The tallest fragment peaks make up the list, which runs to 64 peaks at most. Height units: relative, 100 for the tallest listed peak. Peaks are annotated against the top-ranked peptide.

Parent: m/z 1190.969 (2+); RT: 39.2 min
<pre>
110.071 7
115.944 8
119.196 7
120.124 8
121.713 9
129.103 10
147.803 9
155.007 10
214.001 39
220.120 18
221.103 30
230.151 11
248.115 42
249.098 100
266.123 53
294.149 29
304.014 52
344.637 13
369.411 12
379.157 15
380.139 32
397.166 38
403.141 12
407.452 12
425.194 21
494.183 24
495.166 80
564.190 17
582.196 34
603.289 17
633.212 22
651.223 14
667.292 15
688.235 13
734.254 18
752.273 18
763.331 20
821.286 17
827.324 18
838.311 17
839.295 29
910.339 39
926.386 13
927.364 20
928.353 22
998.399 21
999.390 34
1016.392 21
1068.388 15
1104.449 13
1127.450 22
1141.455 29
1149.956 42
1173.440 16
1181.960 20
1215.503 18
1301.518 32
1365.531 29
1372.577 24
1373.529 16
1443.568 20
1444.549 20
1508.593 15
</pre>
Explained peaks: Imm-H (110.071) | y1-H2O (129.103) | y2-CH4SO (230.151) | b2-H2O (248.115) | b2-NH3 (249.098) | b2 (266.123) | y2 (294.149) | b3-H2O (379.157) | b3-NH3 (380.139) | b3 (397.166) | C[+57.0215]NQ internal (403.141) | y3 (425.194) | b4-H2O (494.183) | b4-NH3 (495.166) | b5-NH3 (582.196) | y5-CH4SO (603.289) | y5 (667.292) | y6 (827.324) | y7-CH4SO (926.386) | b9-H2O (927.364) | b9-NH3 (928.353) | b10-H2O (998.399) | b10-NH3 (999.390) | b12-NH3 (1173.440) | parent-H2O(2+) (1181.960) | y11 (1365.531) | b14-H2O (1373.529)
Sequence: QHMDSSTSAASSSNYC[+57.0215]NQMM[+15.9949]K, probability 85%; QHMDSSTSAASSSNYC[+57.0215]NQM[+15.9949]MK, probability 5%
These differ only in where the modification sits.
Modifications: carbamidomethylation on C16 and oxidation on M20 | Molecular formula: C91H145N29O38S4 | Theoretical neutral mass: 2379.9188 Da | Bonds covered: 7 of 20 | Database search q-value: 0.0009 | From protein: Ribonuclease pancreatic (RNASE1, P61823) | Protein positions: 37-57

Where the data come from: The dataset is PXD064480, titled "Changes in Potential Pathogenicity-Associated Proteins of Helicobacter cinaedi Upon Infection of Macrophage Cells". Material from Helicobacter cinaedi CCUG 18818 = ATCC BAA-847 was analysed. Digestion: trypsin. Note that the instrument was Q Exactive HF.